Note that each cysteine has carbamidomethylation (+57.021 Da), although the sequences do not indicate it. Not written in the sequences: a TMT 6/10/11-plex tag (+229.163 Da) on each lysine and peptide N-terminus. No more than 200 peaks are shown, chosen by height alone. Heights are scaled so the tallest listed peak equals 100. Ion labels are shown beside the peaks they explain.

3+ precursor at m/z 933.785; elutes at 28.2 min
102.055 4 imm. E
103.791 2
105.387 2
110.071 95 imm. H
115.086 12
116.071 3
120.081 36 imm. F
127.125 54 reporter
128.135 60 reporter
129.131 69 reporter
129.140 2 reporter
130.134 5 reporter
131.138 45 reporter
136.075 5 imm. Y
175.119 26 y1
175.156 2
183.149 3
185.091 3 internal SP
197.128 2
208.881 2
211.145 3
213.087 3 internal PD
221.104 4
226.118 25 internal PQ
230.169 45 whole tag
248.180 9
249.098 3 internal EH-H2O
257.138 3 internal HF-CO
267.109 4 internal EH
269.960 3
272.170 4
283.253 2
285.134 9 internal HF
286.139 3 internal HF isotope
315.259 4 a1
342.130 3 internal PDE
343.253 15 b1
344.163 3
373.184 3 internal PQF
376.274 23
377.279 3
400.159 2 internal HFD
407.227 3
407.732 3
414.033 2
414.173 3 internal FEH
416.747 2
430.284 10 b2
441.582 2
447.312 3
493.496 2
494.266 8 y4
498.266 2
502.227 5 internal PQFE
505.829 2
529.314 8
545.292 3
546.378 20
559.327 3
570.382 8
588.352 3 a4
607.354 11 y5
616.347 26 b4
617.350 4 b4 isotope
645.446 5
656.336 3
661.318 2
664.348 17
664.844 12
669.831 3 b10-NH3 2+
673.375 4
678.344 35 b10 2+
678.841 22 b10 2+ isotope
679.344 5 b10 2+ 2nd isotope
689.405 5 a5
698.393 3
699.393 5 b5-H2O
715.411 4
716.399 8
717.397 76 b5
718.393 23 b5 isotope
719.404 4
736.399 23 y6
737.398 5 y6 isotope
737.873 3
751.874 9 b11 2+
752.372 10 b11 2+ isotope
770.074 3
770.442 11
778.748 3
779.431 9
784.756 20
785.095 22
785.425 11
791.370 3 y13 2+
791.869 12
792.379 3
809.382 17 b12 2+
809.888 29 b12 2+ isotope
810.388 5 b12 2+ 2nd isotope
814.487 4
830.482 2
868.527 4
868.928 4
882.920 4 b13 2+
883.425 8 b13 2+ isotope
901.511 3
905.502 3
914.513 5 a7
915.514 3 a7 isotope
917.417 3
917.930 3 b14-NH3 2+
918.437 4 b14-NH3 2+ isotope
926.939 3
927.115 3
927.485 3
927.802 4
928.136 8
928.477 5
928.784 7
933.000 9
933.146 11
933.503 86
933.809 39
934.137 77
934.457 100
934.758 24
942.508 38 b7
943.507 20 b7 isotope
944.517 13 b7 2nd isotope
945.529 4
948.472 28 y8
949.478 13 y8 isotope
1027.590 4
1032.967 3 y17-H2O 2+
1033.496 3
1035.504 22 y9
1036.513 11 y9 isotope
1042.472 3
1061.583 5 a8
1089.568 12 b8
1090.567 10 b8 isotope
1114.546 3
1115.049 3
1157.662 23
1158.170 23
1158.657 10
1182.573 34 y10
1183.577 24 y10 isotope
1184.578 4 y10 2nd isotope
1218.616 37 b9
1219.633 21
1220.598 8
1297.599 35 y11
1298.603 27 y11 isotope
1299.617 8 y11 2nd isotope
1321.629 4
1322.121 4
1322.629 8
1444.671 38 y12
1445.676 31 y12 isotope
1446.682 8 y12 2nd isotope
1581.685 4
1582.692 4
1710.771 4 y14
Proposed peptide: LSGETPQFEHFDFSPDEIGYVR
Confidence: 99%
Runners-up: none in contention
Mods: only the fixed ones | Molecular formula: C125[13C]4H184N29[15N]O40 | Explained intensity: 61%

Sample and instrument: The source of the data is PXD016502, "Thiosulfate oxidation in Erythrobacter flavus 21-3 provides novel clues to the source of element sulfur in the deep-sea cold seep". In terms of species, the sample is from Qipengyuania flava. The study asks how the cold-seep bacterium Erythrobacter flavus 21-3, which lacks the Sox complex, oxidises thiosulfate and makes zero-valent sulfur. TMT proteomics compared cells grown in 2216E medium with or without 40 mM thiosulfate, harvested at 18 h and 36 h, in three biological replicates. Candidate genes were then tested with knockout mutants. The sample: strain: 21-3; genome: CP032228; material: cells; genotype: wild type; medium: 2216E marine broth in artificial seawater. Protease: trypsin. Instrument: Q Exactive Plus (fragmentation by HCD).